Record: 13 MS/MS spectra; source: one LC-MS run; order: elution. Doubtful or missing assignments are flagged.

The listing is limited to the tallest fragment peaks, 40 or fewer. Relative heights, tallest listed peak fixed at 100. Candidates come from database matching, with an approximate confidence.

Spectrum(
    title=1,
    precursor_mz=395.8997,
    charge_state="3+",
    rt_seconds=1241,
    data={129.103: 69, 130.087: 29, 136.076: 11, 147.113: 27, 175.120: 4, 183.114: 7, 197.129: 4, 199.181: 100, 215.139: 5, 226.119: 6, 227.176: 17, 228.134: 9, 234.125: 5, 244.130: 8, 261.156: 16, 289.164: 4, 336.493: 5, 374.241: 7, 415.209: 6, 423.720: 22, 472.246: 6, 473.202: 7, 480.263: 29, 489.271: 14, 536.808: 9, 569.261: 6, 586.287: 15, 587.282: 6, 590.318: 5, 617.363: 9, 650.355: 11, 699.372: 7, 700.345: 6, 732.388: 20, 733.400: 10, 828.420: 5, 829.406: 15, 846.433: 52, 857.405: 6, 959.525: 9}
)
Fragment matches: 129.103 [y1-H2O], 130.087 [y1-NH3], 147.113 [y1], 199.181 [a2], 227.176 [b2], 228.134 [internal IN], 244.130 [y2-NH3], 261.156 [y2], 374.241 [y3], 415.209 [y7-NH3(2+)], 423.720 [y7(2+)], 472.246 [y4-NH3], 473.202 [internal NDKD], 480.263 [y8(2+)], 489.271 [y4], 536.808 [y9(2+)], 617.363 [y5], 732.388 [y6], 828.420 [y7-H2O], 829.406 [y7-NH3], 846.433 [y7], 959.525 [y8]
Suggested sequence: IIINDKDLNK, very high, 99%
Mods: none
Share of listed intensity explained: 80%

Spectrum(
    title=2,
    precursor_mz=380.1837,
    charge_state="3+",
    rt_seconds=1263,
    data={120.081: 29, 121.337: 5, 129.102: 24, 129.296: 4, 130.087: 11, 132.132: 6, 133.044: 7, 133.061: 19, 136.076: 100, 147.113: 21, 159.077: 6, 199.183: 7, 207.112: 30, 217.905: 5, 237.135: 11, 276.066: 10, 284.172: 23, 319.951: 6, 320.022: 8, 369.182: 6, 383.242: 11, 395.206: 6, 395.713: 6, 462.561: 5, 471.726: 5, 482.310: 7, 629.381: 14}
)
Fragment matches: 120.081 [immonium F], 129.102 [y1-H2O], 130.087 [y1-NH3], 133.044 [immonium C(cam)], 136.076 [immonium Y], 147.113 [y1], 207.112 [a2], 237.135 [internal VH], 276.066 [internal DC[Carbamidomethyl]], 284.172 [y2], 383.242 [y3], 395.206 [y6(2+)], 482.310 [y4], 629.381 [y5]
Suggested sequence: AYDC[Carbamidomethyl]FVVHK, very high, 99%
Mods: carbamidomethylation on C4
Share of listed intensity explained: 77%

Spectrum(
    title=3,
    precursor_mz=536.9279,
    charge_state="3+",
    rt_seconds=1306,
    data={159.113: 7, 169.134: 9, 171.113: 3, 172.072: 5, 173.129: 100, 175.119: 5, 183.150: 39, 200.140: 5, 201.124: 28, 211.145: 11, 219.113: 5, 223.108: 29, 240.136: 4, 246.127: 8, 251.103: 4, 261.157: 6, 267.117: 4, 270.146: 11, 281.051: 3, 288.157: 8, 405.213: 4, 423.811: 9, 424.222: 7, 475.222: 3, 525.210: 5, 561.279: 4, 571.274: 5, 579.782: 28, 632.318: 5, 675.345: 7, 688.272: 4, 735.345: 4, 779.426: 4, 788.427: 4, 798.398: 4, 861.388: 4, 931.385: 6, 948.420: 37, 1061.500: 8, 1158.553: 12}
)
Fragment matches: 173.129 [a2], 183.150 [internal PI-CO], 201.124 [b2], 211.145 [internal PI], 223.108 [internal SY-CO], 251.103 [internal SY], 261.157 [y2], 270.146 [b3-H2O], 288.157 [b3], 424.222 [y3], 561.279 [y4], 571.274 [y10-NH3(2+)], 579.782 [y10(2+)], 632.318 [y5], 861.388 [y7], 931.385 [y8-NH3], 948.420 [y8], 1061.500 [y9], 1158.553 [y10]
Suggested sequence: SLSYPISNDAHYNK, very high, 99%
Mods: none
Share of listed intensity explained: 77%

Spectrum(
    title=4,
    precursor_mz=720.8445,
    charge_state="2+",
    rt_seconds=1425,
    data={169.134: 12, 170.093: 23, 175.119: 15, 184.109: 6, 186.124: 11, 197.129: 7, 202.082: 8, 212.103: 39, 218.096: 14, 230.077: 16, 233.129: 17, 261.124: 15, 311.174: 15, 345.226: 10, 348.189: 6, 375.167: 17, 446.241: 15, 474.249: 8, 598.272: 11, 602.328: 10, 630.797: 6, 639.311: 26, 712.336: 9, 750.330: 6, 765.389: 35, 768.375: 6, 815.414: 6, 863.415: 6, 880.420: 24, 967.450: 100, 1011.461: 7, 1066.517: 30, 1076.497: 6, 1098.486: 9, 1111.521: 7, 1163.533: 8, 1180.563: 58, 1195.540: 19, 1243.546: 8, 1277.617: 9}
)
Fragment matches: 175.119 [y1], 184.109 [internal PN-CO], 212.103 [internal PN], 233.129 [a2], 261.124 [b2], 311.174 [internal PNV], 345.226 [y3], 375.167 [b3], 602.328 [y5], 630.797 [y11-NH3(2+)], 639.311 [y11(2+)], 712.336 [precursor-NH3(2+)], 765.389 [y6], 880.420 [y7], 967.450 [y8], 1066.517 [y9], 1163.533 [y10-NH3], 1180.563 [y10], 1277.617 [y11]
Suggested sequence: YPNVSDYQEAVR, very high, 99%
Mods: none
Share of listed intensity explained: 68%
Likely interfering peptide: NMPSNESC[Carbamidomethyl]LFNK [z=2] - 768.375 [y6], 1011.461 [y8], 1098.486 [y9], 1195.540 [y10]

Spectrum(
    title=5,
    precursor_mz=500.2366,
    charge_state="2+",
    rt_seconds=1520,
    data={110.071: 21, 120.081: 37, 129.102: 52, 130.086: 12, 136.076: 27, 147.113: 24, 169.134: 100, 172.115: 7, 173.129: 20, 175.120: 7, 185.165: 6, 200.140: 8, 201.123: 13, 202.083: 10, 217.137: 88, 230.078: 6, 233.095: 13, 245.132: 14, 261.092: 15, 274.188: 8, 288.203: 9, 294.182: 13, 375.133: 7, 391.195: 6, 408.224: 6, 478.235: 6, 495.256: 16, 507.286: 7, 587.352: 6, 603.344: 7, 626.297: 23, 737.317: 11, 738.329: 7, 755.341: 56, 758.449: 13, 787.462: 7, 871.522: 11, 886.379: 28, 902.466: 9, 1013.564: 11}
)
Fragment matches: 120.081 [immonium F], 129.102 [y1-H2O], 130.086 [y1-NH3], 147.113 [y1], 202.083 [internal SN], 217.137 [a2], 233.095 [internal ME-CO], 245.132 [b2], 261.092 [internal ME], 294.182 [y2], 391.195 [y3-NH3], 408.224 [y3], 478.235 [y4-NH3], 495.256 [y4], 626.297 [y5], 755.341 [y6], 886.379 [y7]
Suggested sequence: LMEMSNFK, very high, 99%
Mods: none
Share of listed intensity explained: 56%

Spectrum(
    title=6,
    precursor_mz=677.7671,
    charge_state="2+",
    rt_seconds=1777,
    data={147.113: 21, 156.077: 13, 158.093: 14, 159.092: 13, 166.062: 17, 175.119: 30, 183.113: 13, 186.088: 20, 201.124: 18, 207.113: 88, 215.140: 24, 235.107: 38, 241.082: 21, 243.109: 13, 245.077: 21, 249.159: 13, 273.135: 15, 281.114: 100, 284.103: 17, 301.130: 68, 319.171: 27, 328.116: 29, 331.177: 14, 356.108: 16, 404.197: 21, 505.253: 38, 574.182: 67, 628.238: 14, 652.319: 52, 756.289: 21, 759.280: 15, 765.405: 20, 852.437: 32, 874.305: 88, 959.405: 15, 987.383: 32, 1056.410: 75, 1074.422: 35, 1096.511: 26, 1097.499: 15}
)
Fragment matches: 273.135 [a2], 281.114 [y2], 301.130 [b2], 328.116 [internal PDD], 574.182 [internal PDDMD], 628.238 [b5], 759.280 [b6], 874.305 [b7], 987.383 [b8], 1056.410 [b9-H2O], 1074.422 [b9]
Suggested sequence: YHPDDMDLSFD, very high, 99%
Mods: none
Share of listed intensity explained: 44%

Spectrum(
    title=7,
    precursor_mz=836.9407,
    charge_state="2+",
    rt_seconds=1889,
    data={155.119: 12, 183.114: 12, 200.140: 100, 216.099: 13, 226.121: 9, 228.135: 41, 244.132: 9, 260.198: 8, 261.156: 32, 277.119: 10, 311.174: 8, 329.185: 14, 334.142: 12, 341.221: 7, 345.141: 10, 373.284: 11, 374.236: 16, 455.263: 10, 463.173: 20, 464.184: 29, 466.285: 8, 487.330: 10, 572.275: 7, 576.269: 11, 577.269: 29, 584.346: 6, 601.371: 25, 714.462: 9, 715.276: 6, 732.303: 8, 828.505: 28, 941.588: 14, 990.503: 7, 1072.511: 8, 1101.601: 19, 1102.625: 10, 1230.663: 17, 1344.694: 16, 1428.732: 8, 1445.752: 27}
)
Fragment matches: 200.140 [a2], 216.099 [internal TN], 228.135 [b2], 244.132 [y2-NH3], 261.156 [y2], 311.174 [b3-H2O], 329.185 [b3], 341.221 [internal INI], 345.141 [internal TNE], 374.236 [y3], 455.263 [internal ININ], 487.330 [y4], 572.275 [b5], 584.346 [y5-NH3], 601.371 [y5], 714.462 [y6], 715.276 [b6-NH3], 732.303 [b6], 828.505 [y7], 941.588 [y8], 1072.511 [b9], 1101.601 [y9], 1230.663 [y10], 1344.694 [y11], 1428.732 [y12-NH3], 1445.752 [y12]
Suggested sequence: NITNEC[Carbamidomethyl]ININLINK, very high, 99%
Mods: carbamidomethylation on C6
Share of listed intensity explained: 71%

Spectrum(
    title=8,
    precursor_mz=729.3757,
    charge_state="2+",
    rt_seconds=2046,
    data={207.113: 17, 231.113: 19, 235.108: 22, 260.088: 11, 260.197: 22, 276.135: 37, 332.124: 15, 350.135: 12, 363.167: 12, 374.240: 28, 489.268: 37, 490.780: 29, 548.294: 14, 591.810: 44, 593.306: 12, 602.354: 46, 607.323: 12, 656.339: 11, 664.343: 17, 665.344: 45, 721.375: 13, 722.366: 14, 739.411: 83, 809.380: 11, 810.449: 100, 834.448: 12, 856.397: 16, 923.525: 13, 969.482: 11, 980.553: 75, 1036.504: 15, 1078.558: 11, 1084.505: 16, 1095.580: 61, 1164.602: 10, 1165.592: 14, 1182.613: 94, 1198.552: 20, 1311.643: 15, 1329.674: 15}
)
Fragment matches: 260.197 [y2], 374.240 [y3], 489.268 [y4], 602.354 [y5], 856.397 [b8], 969.482 [b9], 1084.505 [b10], 1198.552 [b11], 1311.643 [b12]
Suggested sequence: DIDPNSITIDNLK, high, 90%
Mods: none
Share of listed intensity explained: 19%

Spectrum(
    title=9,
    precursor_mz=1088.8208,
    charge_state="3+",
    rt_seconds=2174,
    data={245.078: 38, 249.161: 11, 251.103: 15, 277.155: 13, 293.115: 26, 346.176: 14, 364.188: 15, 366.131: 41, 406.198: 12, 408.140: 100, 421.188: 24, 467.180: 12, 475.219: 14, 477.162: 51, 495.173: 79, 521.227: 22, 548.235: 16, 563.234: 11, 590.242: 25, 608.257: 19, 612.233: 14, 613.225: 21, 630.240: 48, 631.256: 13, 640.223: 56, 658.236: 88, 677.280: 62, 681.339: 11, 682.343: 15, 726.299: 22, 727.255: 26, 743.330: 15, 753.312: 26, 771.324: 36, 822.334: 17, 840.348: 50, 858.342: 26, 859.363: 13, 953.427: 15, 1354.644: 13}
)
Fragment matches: 421.188 [y3], 681.339 [y5], 859.363 [b8-H2O]
Suggested sequence: GHGFISYDNFESSDLAIENMNNQFIC[Carbamidomethyl]NK, low, 60%; else YSEDLFESVNM[Oxidation]VEWC[Carbamidomethyl]YYKNDMIKER, very low, 10%
The fragments do not clearly separate these candidates.

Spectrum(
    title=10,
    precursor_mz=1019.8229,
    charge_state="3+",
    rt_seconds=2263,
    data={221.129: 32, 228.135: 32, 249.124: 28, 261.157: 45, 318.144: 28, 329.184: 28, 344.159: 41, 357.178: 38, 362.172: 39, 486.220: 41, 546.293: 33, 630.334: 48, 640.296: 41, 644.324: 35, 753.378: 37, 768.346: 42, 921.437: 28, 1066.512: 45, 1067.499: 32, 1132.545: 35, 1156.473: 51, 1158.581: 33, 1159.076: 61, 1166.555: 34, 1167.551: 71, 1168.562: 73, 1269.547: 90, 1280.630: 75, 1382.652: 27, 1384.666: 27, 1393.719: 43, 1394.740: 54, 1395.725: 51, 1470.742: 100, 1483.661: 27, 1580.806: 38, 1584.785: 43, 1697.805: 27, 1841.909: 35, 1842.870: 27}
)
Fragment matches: 221.129 [a2], 249.124 [b2], 261.157 [y2], 318.144 [b3-H2O], 362.172 [internal PTY], 546.293 [internal PTYIA], 1132.545 [y10], 1158.581 [y20(2+)], 1159.076 [y20(2+) iso1], 1470.742 [y13], 1584.785 [y14], 1841.909 [y16]
Suggested sequence: FTSNYEPTYIAWNPIQNHIFSSADNK, high, 90%
Mods: none
Share of listed intensity explained: 30%

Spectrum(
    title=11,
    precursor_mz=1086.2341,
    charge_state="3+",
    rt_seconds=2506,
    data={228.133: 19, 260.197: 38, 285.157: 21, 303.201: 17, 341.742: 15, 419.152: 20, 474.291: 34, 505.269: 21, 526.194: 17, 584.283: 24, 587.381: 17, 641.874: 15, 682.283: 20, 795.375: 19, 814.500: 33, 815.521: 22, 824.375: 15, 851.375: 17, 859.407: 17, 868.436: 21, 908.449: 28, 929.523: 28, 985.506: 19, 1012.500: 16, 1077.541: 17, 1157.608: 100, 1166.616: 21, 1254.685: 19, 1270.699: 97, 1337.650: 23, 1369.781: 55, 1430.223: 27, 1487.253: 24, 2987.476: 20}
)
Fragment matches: 228.133 [internal VQ], 260.197 [y2], 285.157 [b3], 474.291 [y4], 505.269 [internal DLLY], 584.283 [b6], 587.381 [y5], 682.283 [b7-NH3], 795.375 [b8-NH3], 814.500 [y7], 908.449 [b9-NH3], 929.523 [y8], 1157.608 [y10], 1166.616 [y20(2+)], 1270.699 [y11], 1369.781 [y12]
Suggested sequence: GVQNNADLLYDVDKDNLVINNDNLIDVLK, high, 90%
Mods: none
Share of listed intensity explained: 63%

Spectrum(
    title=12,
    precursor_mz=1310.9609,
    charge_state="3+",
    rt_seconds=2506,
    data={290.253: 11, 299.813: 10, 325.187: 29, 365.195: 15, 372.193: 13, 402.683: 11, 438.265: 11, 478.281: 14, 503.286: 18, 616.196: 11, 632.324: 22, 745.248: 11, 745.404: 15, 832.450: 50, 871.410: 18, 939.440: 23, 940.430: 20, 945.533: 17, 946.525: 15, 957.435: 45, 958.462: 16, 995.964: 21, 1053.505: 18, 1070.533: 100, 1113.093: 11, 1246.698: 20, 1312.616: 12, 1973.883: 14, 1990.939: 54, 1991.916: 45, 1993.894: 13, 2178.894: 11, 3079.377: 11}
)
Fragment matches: 325.187 [internal PLN], 365.195 [b3], 372.193 [y3-H2O], 478.281 [b4], 503.286 [y4], 632.324 [y5], 745.248 [internal PC[Carbamidomethyl]EDNE], 745.404 [y6], 832.450 [y7], 939.440 [b8-H2O], 940.430 [b8-NH3], 945.533 [y8], 957.435 [b8], 995.964 [y17(2+)], 1053.505 [b9-NH3], 1070.533 [b9], 1246.698 [y11], 1990.939 [y17]
Suggested sequence: INHINDSYIPLNISC[Carbamidomethyl]WPC[Carbamidomethyl]EDNESTLLSLEIENK, high, 90%
Mods: carbamidomethylation on C15 and carbamidomethylation on C18
Share of listed intensity explained: 70%

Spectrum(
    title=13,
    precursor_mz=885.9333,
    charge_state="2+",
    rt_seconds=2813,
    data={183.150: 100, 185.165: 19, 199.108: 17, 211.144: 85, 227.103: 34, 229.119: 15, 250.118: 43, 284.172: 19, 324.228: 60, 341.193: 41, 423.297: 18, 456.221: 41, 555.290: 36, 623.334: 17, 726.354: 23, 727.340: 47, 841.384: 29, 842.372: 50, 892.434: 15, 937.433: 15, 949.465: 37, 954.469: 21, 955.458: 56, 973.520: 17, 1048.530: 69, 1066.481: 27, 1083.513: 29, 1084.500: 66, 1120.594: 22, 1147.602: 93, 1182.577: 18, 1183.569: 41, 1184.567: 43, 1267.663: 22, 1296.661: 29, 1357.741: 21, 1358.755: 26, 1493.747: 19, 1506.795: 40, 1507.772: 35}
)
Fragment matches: 250.118 [a2], 973.520 [y8], 1120.594 [y9], 1267.663 [y10], 1493.747 [y12]
Suggested sequence: NYPEFFEDILNEIK, high, 90%
Mods: none
Share of listed intensity explained: 8%
Likely interfering peptide: SKGEELFTGVVPILVELDGDVNGHK [z=3] - 284.172 [y2], 341.193 [y3], 726.354 [y7], 841.384 [y8], 949.465 [b9], 954.469 [y9], 1048.530 [b10], 1083.513 [y10], 1147.602 [b11], 1182.577 [y11], 1357.741 [b13]

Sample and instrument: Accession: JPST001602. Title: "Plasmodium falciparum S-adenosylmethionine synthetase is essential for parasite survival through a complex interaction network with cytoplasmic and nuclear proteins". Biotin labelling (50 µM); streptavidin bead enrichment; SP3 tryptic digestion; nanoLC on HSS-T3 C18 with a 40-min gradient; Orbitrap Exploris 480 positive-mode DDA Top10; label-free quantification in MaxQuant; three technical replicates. Cleaved with trypsin. The fragments were produced by HCD.